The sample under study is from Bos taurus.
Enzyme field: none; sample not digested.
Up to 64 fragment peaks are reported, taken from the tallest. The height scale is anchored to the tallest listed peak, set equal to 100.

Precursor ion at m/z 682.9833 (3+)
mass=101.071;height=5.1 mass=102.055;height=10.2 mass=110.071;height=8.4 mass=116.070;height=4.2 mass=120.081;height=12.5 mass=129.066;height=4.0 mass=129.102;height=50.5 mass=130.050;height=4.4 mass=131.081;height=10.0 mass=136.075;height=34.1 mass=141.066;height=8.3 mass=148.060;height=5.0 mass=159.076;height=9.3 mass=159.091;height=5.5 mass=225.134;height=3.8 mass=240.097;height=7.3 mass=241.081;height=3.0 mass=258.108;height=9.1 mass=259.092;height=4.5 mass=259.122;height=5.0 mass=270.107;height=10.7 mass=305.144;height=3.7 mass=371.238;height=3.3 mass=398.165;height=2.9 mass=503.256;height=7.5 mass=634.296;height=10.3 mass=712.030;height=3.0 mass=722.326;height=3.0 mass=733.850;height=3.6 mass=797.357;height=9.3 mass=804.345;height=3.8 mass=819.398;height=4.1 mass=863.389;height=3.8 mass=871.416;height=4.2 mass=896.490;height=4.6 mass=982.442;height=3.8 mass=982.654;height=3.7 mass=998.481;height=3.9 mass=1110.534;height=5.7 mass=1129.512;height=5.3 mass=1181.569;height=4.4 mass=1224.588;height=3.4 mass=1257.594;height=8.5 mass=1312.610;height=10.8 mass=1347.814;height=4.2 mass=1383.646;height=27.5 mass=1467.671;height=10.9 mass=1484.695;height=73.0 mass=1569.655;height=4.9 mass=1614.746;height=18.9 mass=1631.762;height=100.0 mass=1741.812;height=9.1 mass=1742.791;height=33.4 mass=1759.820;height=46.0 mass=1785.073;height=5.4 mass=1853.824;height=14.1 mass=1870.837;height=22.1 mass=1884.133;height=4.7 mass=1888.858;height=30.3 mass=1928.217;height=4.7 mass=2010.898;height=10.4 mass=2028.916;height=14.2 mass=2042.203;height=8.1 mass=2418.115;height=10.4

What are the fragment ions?
503.26 = y5, 634.30 = y6 +M, 797.36 = y7 +Y, 1181.57 = y10 +RDL, 1312.61 = y11 +M, 1383.65 = y12 +A, 1484.70 = y13 +T, 1631.76 = y14 +F, 1759.82 = y15 +Q, 1888.86 = y16 +E, 159.08 = b2 +GT, 1467.67 = y13-NH3, 733.85 = y13-H2O++, 1614.75 = y14-NH3, 1741.81 = y15-H2O, 1742.79 = y15-NH3, 871.42 = y15-H2O++, 1870.84 = y16-H2O, 141.07 = b2-H2O, 270.11 = b3-H2O, 398.17 = b4-H2O, 131.08 = a2, 240.10 = int. EQ-H2O, 258.11 = int. EQ, 101.07 = imm Q, 102.06 = imm E, 120.08 = imm F, 136.08 = imm Y

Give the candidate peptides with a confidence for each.
* GTEQFTAMRDLYMKNGQG	secure

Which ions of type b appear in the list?
b2.

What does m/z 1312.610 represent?
The annotation at m/z 1312.610 is y11, which stands for the last 11 residues (MRDLYMKNGQG), charge 1+.

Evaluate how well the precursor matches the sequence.
theoretical_mz=682.9839; error=-0.9 ppm.